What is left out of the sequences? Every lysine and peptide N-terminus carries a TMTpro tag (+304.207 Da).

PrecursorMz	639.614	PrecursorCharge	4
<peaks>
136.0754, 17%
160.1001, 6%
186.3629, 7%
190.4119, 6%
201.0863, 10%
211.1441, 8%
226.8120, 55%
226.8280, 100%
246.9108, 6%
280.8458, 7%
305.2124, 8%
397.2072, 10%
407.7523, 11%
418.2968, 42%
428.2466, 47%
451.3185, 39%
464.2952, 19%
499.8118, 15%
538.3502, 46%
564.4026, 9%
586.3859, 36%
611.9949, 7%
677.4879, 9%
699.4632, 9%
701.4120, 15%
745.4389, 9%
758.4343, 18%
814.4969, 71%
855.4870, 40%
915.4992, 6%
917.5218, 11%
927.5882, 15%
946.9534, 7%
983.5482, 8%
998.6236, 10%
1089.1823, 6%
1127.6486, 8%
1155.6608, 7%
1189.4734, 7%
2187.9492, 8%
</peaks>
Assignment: LPALDLAEFNIAGAPGYSK
How sure: firm
Formula: C106[13C]14H189N23[15N]4O33
Backbone bonds with an ion: 12 of 18
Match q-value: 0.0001
Residues the ladder does not order: P2-A3, E8-A12, G13-A14
Peak labels:
136.08	imm. Y
201.09	AE internal
305.21	cleaved tag
397.21	PALD internal
418.30	b(1)
428.25	y(5)^2
451.32	y(1)
538.35	y(2)
586.39	b(3)
699.46	b(4)
701.41	y(3)
758.43	y(4)
814.50	b(5)
855.49	y(5)
927.59	b(6)
983.55	y(7)
998.62	b(7)

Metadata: Proteins were subjected to digestion with trypsin. Spectra were acquired on Orbitrap Fusion Lumos.